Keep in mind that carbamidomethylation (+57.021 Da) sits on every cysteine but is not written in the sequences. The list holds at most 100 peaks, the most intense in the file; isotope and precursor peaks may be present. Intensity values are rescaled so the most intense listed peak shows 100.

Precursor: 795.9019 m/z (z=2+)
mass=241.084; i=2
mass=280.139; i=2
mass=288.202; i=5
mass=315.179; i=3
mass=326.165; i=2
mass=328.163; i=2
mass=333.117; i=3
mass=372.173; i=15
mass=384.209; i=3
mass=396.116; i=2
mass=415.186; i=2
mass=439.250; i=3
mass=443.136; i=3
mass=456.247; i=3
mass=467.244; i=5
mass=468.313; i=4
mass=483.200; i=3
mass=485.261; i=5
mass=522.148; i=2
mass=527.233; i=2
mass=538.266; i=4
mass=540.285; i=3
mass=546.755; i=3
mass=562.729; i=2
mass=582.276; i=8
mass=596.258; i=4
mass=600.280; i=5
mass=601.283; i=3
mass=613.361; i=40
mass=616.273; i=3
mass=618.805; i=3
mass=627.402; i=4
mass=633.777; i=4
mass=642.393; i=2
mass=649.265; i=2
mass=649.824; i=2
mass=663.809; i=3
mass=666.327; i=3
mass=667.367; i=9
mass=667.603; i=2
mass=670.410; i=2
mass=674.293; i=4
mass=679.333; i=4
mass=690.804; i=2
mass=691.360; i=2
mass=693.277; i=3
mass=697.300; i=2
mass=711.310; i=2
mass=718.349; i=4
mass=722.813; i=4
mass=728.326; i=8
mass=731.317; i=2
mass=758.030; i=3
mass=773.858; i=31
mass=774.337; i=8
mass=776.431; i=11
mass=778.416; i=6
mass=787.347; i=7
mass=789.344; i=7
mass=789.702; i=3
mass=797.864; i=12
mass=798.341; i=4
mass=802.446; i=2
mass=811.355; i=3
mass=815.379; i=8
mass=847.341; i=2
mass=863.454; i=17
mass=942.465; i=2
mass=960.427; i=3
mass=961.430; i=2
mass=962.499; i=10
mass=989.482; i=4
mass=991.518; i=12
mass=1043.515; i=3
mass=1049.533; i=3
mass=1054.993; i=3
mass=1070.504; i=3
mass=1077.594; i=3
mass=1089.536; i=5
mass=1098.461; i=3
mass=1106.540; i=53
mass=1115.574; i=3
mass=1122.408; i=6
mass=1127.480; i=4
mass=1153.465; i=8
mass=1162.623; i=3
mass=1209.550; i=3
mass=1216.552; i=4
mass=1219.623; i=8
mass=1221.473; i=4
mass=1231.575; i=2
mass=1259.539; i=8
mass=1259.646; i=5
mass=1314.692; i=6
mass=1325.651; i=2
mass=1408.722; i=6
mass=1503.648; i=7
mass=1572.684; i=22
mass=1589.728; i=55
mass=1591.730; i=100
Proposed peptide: EELIDQSYPEVLR (confidence 0.99)
PTMs: none | Precursor error: -2.8 ppm | From protein: RNA helicase (PDIGIT_LOCUS687, A0A9W4XDB7) | Residues: 454-466 | Measured neutral mass: 1589.789 Da | Stretches of unproven order: E1-L3, P9-V11, L12-R13
Peak labels:
241.084 b(2)-H2O
288.202 y(2)
372.173 b(3)
439.250 int. PEVL
467.244 b(4)-H2O
485.261 b(4)
582.276 b(5)-H2O
600.280 b(5)
601.283 b(5) iso1
613.361 y(5)
711.310 b(6)-NH3
776.431 y(6)
798.341 b(7)-NH3
815.379 b(7)
863.454 y(7)
960.427 b(8)-H2O
961.430 b(8)-H2O iso1
991.518 y(8)
1089.536 y(9)-NH3
1106.540 y(9)
1219.623 y(10)
1314.692 y(11)-H2O

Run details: The sample comes from Periconia digitata. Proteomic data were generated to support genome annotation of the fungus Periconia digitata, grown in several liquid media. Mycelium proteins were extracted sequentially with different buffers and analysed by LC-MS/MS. Experimental condition: strain: Y3 (CNCM I-4278); material: mycelium. Proteolysis was carried out with trypsin. The data come from timsTOF Pro.